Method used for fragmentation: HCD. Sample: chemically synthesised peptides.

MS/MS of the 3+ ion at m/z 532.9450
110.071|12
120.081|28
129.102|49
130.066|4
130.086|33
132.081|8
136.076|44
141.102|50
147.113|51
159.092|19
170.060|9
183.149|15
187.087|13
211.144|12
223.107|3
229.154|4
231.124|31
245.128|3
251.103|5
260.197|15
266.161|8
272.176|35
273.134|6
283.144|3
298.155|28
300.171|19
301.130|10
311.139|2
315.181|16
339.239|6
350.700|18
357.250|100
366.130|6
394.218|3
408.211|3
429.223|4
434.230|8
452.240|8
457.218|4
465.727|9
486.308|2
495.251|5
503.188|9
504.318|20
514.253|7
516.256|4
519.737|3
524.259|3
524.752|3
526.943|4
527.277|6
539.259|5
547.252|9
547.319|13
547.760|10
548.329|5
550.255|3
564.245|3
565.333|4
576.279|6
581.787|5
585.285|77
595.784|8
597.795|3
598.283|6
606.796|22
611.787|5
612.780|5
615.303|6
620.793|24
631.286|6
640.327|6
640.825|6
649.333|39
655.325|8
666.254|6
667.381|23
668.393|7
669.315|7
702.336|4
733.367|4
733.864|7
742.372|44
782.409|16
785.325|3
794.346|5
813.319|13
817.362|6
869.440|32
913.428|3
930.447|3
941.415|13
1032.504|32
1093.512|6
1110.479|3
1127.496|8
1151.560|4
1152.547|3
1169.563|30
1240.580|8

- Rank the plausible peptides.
  LWKHYSDYFPLK
Confidence in the match: almost certain, 99%
Alternatives: -

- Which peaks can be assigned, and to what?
  147.113: y1
260.197: y2
357.250: y3
504.318: y4
667.381: y5
782.409: y6
869.440: y7
1032.504: y8
1169.563: y9
585.285: y9++
649.333: y10++
742.372: y11++
495.251: y11+++
300.171: b2
408.211: b6++
930.447: b7
465.727: b7++
1093.512: b8
1240.580: b9
620.793: b9++
669.315: b10++
129.102: y1-H2O
130.086: y1-NH3
339.239: y3-H2O
486.308: y4-H2O
1151.560: y9-H2O
1152.547: y9-NH3
576.279: y9-H2O++
640.327: y10-H2O++
640.825: y10-NH3++
733.367: y11-H2O++
733.864: y11-NH3++
547.319: b4-H2O
913.428: b7-NH3
457.218: b7-NH3++
611.787: b9-H2O++
272.176: a2
526.943: p-H2O+++
183.149: int. PL-CO
211.144: int. PL
223.107: int. YS-CO
245.128: int. FP
251.103: int. YS
266.161: int. KH
273.134: int. HY-CO
283.144: int. YF-CO
301.130: int. HY
311.139: int. YF
315.181: int. WK
366.130: int. YSD
429.223: int. KHY
452.240: int. WKH
503.188: int. HYSD
516.256: int. KHYS
615.303: int. WKHY
110.071: imm H
120.081: imm F
136.076: imm Y
159.092: imm W
527.277: p-H2O+++ 13C